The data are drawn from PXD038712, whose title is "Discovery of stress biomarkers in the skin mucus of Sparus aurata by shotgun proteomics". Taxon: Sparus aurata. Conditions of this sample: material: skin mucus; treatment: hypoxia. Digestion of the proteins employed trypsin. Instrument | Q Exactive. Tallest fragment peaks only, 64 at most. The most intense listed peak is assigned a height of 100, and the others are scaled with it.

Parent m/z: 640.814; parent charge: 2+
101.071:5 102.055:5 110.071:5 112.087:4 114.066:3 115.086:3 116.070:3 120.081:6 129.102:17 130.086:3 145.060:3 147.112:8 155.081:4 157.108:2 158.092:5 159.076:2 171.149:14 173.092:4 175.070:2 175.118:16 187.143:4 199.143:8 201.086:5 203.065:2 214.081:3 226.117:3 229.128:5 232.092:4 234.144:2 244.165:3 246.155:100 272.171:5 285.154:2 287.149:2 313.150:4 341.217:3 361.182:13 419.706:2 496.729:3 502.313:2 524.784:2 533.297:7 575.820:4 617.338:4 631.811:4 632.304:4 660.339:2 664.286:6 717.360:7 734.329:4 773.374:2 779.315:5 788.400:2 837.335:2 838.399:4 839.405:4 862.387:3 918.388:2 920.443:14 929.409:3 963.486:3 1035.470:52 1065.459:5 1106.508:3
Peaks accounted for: y1 +R = 175.12, y2 +A = 246.16, y3 +D = 361.18, y6 +TSD = 664.29, y7 +D = 779.32, b2 +VV = 199.14, b4 +FR = 502.31, b5 +D = 617.34, b8 +TSD = 920.44, b9 +D = 1035.47, b10 +A = 1106.51, y1-H2O = 157.11, y1-NH3 = 158.09, y2-NH3 = 229.13, y8-NH3 = 918.39, y9-NH3 = 1065.46, a2 = 171.15, precursor-H2O++ = 631.81, precursor-NH3++ = 632.30, int. SD-CO = 175.07, int. SD = 203.07, immonium R-NH3 = 112.09, immonium F = 120.08
Peptide matches:
1) VVFRDTSDDAR: secure, 99%
Modifications: none; Calculated monoisotopic mass: 1279.6157 Da; Bonds covered: 6 of 10; Source protein: Uncharacterized LOC115578787 (LOC115578787, A0A671VS94); Residues: 1903-1913; Precursor neutral mass: 1279.613 Da; Residues the ladder does not order: F3-R4, T6-D8